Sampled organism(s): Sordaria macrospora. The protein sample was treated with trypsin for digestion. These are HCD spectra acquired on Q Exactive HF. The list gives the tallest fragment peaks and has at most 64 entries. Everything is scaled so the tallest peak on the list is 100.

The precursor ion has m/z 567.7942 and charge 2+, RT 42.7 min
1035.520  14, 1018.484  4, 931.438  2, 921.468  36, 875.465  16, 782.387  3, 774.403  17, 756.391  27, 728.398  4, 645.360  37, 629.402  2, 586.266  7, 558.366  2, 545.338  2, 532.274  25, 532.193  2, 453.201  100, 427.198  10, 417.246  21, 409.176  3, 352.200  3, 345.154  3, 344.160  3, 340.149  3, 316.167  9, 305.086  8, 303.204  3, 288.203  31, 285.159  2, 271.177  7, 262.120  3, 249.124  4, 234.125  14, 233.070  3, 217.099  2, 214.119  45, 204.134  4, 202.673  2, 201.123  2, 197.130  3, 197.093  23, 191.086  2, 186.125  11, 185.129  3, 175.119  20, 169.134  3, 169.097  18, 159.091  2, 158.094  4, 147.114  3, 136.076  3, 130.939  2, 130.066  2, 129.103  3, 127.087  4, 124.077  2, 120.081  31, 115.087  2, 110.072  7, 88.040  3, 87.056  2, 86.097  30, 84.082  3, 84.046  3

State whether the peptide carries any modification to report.
Yes (formylation on T4).

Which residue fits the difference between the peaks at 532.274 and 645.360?
A difference of 113.086 is observed; it matches leucine or isoleucine (L/I), residue mass 113.084.

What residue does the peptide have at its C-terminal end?
Arginine, i.e. R.

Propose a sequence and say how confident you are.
{"VNFT(fo)IDEIR": 0.90}

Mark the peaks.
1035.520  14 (y8), 1018.484  4 (y8-NH3), 931.438  2 (unknown), 921.468  36 (y7), 875.465  16 (unknown), 782.387  3 (unknown), 774.403  17 (y6), 756.391  27 (y6-H2O), 728.398  4 (unknown), 645.360  37 (y5), 629.402  2 (unknown), 586.266  7 (unknown), 558.366  2 (unknown), 545.338  2 (unknown), 532.274  25 (y4), 532.193  2 (unknown), 453.201  100 (unknown), 427.198  10 (unknown), 417.246  21 (y3), 409.176  3 (unknown), 352.200  3 (unknown), 345.154  3 (unknown), 344.160  3 (b3-NH3), 340.149  3 (unknown), 316.167  9 (unknown), 305.086  8 (unknown), 303.204  3 (unknown), 288.203  31 (y2), 285.159  2 (unknown), 271.177  7 (y2-NH3), 262.120  3 (internal-NF), 249.124  4 (unknown), 234.125  14 (internal-NF-CO), 233.070  3 (unknown), 217.099  2 (unknown), 214.119  45 (b2), 204.134  4 (unknown), 202.673  2 (unknown), 201.123  2 (unknown), 197.130  3 (unknown), 197.093  23 (b2-NH3), 191.086  2 (unknown), 186.125  11 (a2), 185.129  3 (unknown), 175.119  20 (y1), 169.134  3 (unknown), 169.097  18 (unknown), 159.091  2 (unknown), 158.094  4 (y1-NH3), 147.114  3 (unknown), 136.076  3 (unknown), 130.939  2 (unknown), 130.066  2 (unknown), 129.103  3 (unknown), 127.087  4 (unknown), 124.077  2 (unknown), 120.081  31 (imm F), 115.087  2 (unknown), 110.072  7 (unknown), 88.040  3 (imm D), 87.056  2 (imm N), 86.097  30 (imm L/I), 84.082  3 (unknown), 84.046  3 (imm E-H2O)